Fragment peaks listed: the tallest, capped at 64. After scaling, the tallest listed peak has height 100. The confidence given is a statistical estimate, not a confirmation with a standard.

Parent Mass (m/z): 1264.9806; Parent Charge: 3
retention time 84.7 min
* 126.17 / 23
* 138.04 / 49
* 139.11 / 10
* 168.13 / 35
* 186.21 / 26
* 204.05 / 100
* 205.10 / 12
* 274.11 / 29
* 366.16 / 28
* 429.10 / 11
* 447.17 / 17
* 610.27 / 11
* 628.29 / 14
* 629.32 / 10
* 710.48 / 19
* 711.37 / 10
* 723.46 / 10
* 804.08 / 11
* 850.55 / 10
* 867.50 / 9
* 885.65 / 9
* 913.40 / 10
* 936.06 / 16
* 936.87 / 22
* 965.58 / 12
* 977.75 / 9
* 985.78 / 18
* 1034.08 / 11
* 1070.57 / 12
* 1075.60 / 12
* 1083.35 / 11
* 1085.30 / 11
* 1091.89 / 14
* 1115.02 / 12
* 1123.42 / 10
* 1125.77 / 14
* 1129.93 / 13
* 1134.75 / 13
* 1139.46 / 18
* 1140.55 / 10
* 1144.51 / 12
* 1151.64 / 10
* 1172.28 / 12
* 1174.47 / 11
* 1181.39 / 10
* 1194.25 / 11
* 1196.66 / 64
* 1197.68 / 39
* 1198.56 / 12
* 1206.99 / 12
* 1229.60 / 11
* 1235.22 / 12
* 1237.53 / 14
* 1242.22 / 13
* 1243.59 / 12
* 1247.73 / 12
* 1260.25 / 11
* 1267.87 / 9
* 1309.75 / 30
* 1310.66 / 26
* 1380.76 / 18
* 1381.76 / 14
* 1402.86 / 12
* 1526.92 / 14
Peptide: YSLTYIYTGLSKHVEDVPAFQALGSLNDLQFFR
Confidence in the match: very likely
Elemental formula: C177H262N42O51
Matched intensity: 32%
Bond coverage: 10 of 32
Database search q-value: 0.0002
Protein: Zinc-alpha-2-glycoprotein (AZGP1, P25311)
Precursor neutral mass: 3791.920 Da
Assigned peaks:
  1196.66 y10+
  1197.68 y10+ isotope
  1309.75 y11+
  1310.66 y11+ isotope
  710.48 y5+
  1380.76 y12+
  985.78 b17++
  447.17 b4-H2O+
  936.06 b16++
  628.29 b5+
  1526.92 y27++
  1381.76 y12+ isotope
  1206.99 b32+++ or b21++
  610.27 b5-H2O+
  1034.08 b18++
  711.37 y5+ isotope
  723.46 b6-H2O+
  885.65 b24+++

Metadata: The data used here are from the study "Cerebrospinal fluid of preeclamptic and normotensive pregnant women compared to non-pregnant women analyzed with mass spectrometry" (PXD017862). Taxonomy: Homo sapiens. Sample conditions: material: cerebrospinal fluid; clinical group: preeclampsia. The protein sample was treated with trypsin for digestion. Tandem mass spectra were obtained on Orbitrap Fusion Lumos. Low-resolution MS/MS; allow 0.5 m/z on fragment masses.